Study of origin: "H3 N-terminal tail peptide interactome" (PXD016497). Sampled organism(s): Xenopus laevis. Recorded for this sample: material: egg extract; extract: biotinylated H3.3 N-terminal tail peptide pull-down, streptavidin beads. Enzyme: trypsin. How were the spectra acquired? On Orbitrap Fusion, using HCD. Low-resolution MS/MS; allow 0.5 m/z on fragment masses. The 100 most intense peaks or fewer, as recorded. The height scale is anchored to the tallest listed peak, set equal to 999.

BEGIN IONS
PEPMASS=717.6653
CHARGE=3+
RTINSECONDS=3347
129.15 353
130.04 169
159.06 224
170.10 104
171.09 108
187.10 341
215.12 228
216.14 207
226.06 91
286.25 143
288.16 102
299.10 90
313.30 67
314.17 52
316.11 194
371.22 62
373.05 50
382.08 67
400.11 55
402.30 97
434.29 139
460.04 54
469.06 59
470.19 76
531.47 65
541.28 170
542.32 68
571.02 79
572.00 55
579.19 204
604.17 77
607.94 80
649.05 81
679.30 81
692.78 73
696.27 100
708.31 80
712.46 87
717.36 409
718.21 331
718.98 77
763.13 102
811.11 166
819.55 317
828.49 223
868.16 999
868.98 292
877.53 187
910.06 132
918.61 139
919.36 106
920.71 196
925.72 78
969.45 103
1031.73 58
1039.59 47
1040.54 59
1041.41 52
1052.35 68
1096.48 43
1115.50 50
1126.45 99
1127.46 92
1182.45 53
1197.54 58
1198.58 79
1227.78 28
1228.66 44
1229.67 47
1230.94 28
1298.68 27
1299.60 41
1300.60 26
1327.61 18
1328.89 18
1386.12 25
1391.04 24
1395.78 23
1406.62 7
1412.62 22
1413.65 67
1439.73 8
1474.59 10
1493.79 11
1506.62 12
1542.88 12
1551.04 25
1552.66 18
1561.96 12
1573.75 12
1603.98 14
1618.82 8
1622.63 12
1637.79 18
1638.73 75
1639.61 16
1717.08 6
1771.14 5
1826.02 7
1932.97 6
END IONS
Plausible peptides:
* WETPPQNTASLDDFDRMK, firm
Modifications: none; Chemical formula: C93H139N25O32S; Intensity explained: 34%; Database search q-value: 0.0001; Neutral mass: 2149.974 Da
Ion assignments: 129.15: y1-H2O+; 159.06: immonium W; 288.16: a2+; 316.11: b2+; 434.29: y3+; 579.19: y15+++; 679.30: y5-NH3+; 696.27: y5+; 811.11: y6+ or y14-NH3++; 819.55: y14++; 868.16: y15++; 918.61: y16++; 1039.59: y8+; 1126.45: y9+; 1197.54: y10+; 1298.68: y11+; 1412.62: y12+; 1637.79: y14+